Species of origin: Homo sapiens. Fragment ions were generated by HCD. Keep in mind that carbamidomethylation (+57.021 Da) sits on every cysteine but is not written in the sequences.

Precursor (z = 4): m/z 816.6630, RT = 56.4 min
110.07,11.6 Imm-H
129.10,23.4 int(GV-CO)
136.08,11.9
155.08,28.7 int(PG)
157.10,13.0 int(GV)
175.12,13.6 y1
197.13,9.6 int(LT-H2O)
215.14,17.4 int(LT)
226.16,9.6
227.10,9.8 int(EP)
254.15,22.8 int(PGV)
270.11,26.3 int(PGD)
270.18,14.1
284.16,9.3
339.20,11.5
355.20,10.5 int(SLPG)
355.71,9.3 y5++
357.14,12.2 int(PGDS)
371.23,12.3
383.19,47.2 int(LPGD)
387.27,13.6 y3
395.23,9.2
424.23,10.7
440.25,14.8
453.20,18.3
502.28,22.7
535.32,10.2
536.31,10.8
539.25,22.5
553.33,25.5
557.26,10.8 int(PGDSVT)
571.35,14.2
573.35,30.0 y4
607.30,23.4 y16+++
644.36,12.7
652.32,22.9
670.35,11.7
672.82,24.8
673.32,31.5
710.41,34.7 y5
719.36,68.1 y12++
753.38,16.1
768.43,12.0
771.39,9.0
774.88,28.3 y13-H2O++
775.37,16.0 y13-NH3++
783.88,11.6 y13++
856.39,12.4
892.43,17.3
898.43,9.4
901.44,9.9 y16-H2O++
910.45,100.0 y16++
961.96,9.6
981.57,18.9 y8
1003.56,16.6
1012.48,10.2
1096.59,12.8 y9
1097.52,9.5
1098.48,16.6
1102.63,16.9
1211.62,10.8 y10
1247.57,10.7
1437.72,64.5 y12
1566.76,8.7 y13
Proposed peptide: VLTSLPGDSVTLTCPGVEPEDN(deam)ATVHWVLR (probable, 90%)
PTMs: deamidation on N22 | Molecular formula: C143H227N37O48S | Calculated mass: 3262.6180 Da | Error: +1.5 ppm | Organism: Homo sapiens | Residues whose order the peaks leave open: V1-C14, P15-V17, P19-E20, A23-V25, V28-L29